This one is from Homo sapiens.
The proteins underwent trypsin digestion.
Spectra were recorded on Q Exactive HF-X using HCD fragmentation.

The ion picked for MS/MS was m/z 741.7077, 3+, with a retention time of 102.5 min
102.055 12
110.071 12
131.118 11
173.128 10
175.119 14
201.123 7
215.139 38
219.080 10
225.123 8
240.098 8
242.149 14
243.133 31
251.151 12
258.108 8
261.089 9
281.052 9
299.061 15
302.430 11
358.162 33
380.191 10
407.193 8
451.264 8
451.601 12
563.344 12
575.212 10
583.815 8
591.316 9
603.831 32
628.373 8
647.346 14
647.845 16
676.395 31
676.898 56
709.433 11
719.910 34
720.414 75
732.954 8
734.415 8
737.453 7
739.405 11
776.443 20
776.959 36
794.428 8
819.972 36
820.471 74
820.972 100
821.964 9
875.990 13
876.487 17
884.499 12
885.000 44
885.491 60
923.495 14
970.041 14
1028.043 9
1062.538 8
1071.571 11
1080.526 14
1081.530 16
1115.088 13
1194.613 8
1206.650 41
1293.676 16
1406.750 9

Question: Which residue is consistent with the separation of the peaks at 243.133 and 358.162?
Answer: A difference of 115.029 is observed; it matches aspartate (D), residue mass 115.027.

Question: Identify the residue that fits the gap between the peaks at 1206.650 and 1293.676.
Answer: The residue matching the gap of 87.026 is serine (S), residue mass 87.032.

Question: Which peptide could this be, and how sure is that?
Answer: LEDMEQALSPSVFK(+57.02)AIMEK
Est. probability: 0.90

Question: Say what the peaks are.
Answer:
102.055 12 imm. E
110.071 12 n/a
131.118 11 n/a
173.128 10 n/a
175.119 14 n/a
201.123 7 n/a
215.139 38 a2
219.080 10 n/a
225.123 8 b2-H2O
240.098 8 n/a
242.149 14 n/a
243.133 31 b2
251.151 12 n/a
258.108 8 n/a
261.089 9 n/a
281.052 9 n/a
299.061 15 n/a
302.430 11 n/a
358.162 33 b3
380.191 10 n/a
407.193 8 y3
451.264 8 n/a
451.601 12 n/a
563.344 12 n/a
575.212 10 n/a
583.815 8 n/a
591.316 9 y5
603.831 32 y10 2+
628.373 8 n/a
647.346 14 y11 2+
647.845 16 y11 2+ 13C
676.395 31 n/a
676.898 56 n/a
709.433 11 n/a
719.910 34 n/a
720.414 75 n/a
732.954 8 n/a
734.415 8 n/a
737.453 7 n/a
739.405 11 y13 2+
776.443 20 y6
776.959 36 n/a
794.428 8 y14-H2O 2+
819.972 36 n/a
820.471 74 n/a
820.972 100 n/a
821.964 9 n/a
875.990 13 n/a
876.487 17 n/a
884.499 12 n/a
885.000 44 n/a
885.491 60 n/a
923.495 14 y7
970.041 14 n/a
1028.043 9 n/a
1062.538 8 n/a
1071.571 11 n/a
1080.526 14 n/a
1081.530 16 n/a
1115.088 13 n/a
1194.613 8 n/a
1206.650 41 y10
1293.676 16 y11
1406.750 9 y12

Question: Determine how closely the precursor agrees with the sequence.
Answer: The error is +2.2 ppm relative to the theoretical m/z of 741.7060.

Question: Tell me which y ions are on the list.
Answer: y3, y5, y6, y7, y10, y11, y12 and y13.

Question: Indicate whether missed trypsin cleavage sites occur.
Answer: Zero missed sites.

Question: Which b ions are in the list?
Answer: b2 and b3.